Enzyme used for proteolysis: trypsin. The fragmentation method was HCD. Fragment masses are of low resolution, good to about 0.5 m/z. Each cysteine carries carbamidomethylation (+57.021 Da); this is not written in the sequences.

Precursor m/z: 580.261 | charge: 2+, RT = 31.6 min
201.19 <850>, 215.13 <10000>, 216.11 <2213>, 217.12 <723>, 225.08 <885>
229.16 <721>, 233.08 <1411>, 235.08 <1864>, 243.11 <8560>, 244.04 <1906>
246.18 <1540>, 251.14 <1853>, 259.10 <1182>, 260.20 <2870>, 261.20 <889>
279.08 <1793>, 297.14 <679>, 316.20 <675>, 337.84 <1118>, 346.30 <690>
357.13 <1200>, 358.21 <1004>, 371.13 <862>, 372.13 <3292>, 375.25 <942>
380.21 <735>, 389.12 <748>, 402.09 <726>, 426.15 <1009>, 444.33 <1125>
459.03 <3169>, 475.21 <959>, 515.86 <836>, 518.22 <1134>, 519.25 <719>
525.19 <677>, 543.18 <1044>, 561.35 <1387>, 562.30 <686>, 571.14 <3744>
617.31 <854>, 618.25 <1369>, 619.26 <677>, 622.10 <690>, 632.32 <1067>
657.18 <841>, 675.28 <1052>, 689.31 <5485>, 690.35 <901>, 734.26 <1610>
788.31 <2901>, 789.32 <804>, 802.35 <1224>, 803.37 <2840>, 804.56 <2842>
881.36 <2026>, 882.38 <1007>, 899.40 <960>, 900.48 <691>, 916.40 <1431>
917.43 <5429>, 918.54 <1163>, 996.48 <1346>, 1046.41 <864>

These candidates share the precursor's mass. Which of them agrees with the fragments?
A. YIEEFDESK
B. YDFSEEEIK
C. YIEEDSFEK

B fits best.

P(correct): 0.99
Fragment annotation: y2+ = 260.20, y3+ = 389.12, y4+ = 518.22, y6+ = 734.26, y7+ = 881.36, y8+ = 996.48, b2+ = 279.08, b3+ = 426.15, y2-NH3+ = 243.11, a2+ = 251.14, p-H2O++ = 571.14, y7+ iso1 = 882.38